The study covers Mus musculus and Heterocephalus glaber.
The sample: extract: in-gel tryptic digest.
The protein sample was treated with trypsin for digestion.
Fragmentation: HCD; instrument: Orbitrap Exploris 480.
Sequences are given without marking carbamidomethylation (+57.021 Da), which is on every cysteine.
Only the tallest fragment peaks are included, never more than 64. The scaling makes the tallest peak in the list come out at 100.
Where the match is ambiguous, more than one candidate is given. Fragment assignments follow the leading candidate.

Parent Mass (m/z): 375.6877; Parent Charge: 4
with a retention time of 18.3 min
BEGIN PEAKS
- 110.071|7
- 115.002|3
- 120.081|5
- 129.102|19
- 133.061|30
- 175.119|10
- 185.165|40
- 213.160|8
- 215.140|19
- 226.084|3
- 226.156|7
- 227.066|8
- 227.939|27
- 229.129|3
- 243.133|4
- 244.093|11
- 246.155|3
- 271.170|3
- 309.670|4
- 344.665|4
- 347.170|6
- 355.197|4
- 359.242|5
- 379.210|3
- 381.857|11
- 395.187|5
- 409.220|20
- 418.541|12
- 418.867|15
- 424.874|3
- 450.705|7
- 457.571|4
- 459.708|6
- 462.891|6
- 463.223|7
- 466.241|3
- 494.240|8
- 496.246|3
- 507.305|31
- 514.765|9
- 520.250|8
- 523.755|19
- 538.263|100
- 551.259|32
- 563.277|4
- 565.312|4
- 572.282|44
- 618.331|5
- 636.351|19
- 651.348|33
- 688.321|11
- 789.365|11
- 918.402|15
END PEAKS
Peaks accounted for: 347.17 [y3 +GRD]; 494.24 [y4 +F]; 551.26 [y5 +G]; 688.32 [y6 +H]; 344.67 [y6++]; 789.37 [y7 +T]; 395.19 [y7++]; 918.40 [y8 +E]; 459.71 [y8++]; 523.76 [y9++ +K]; 572.28 [y10++ +P]; 381.86 [y10+++]; 462.89 [y12+++ +DQ]; 450.71 [y8-H2O++]; 563.28 [y10-H2O++]; 466.24 [b8-H2O++]; 355.20 [internal PKE]; 110.07 [H immonium]; 120.08 [F immonium]; 463.22 [y12+++ isotope]
Candidate: IDQPKETHGFGRD
Estimated confidence: 0.99
Chemical formula: C64H98N20O22
Monoisotopic mass: 1498.7165 Da
Precursor error: +3.5 ppm
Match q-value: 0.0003
Precursor neutral mass: 1498.722 Da